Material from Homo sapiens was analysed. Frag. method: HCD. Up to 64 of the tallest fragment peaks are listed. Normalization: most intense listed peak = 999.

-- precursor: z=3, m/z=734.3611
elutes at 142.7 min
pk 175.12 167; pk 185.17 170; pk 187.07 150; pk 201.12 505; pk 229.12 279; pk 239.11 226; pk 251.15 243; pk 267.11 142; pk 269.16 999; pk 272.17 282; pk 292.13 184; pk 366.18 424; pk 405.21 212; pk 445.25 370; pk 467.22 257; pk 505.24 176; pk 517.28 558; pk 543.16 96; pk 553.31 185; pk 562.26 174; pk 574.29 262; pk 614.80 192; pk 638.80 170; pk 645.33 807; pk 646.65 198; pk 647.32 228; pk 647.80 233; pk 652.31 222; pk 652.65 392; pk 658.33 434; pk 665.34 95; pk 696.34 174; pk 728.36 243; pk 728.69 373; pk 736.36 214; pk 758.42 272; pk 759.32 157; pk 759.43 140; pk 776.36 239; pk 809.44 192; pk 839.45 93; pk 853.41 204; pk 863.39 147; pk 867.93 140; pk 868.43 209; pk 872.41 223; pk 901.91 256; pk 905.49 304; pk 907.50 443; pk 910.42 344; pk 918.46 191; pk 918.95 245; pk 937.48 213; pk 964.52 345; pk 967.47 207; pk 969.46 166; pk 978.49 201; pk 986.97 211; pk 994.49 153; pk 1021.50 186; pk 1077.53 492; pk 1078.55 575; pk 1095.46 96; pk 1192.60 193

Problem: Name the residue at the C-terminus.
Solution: Leucine or isoleucine, L/I.

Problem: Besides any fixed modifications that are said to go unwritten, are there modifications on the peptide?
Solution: No modifications to list.

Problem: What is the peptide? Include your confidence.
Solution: VEHTYELHNNGPGTVNGLHL, almost certain, 99%

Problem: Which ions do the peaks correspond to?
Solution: a2 (201.12); b2 (229.12); internal-HT (239.11); y2-H2O (251.15); internal-EH (267.11); y2 (269.16); b3 (366.18); y9-H2O 2+ (445.25); b4 (467.22); b8 2+ (505.24); y5 (553.31); b9 2+ (562.26); b11-H2O 2+ (638.80); b11 2+ (647.80); y18 3+ (658.33); y13 2+ (665.34); prec-H2O 3+ (728.36); prec-NH3 3+ (728.69); y16 2+ (867.93); y16 2+ iso1 (868.43); b7 (872.41); b17-NH3 2+ (901.91); y9 (907.50); b17 2+ (910.42); y17 2+ (918.46); y17 2+ iso1 (918.95); y10 (964.52); y18 2+ (986.97); y11 (1078.55); y12 (1192.60)